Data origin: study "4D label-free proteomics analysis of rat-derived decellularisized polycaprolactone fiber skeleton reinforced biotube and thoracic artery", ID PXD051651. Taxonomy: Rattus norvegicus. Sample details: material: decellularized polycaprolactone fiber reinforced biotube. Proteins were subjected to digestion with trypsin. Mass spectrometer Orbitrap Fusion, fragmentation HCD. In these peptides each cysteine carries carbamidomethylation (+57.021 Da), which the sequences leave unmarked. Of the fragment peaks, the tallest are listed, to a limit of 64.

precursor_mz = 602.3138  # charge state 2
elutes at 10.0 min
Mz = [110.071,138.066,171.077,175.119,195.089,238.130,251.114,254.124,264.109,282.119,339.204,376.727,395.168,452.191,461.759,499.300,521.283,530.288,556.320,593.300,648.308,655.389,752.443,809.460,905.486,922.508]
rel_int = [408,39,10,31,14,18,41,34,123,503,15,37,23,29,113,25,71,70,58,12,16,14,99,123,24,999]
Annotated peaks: immonium H (110.071) | int P(ox)G (171.077) | y1 (175.119) | int GH (195.089) | int HP(ox) (251.114) | a3 (254.124) | b3-H2O (264.109) | b3 (282.119) | y8++ (376.727) | b4 (395.168) | b5 (452.191) | y10++ (461.759) | y5 (499.300) | y11++ (530.288) | y6 (556.320) | b7 (648.308) | y7 (655.389) | y8 (752.443) | y9 (809.460) | y10-NH3 (905.486) | y10 (922.508)
Best candidate: SGHP(ox)GPVGPAGVR
Match confidence: 0.90
Other possibilities: -
Chemical formula: C51H82N18O16; Calculated mass: 1202.6156 Da; Share of listed intensity explained: 95%; Backbone bonds with an ion: 8 of 12; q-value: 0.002; Source protein: Collagen alpha-2(I) chain (Col1a2, P02466); Protein's organism: Rattus norvegicus; Observed mass: 1202.613 Da; Order not fixed by the main ion series: S1-G2, P9-V12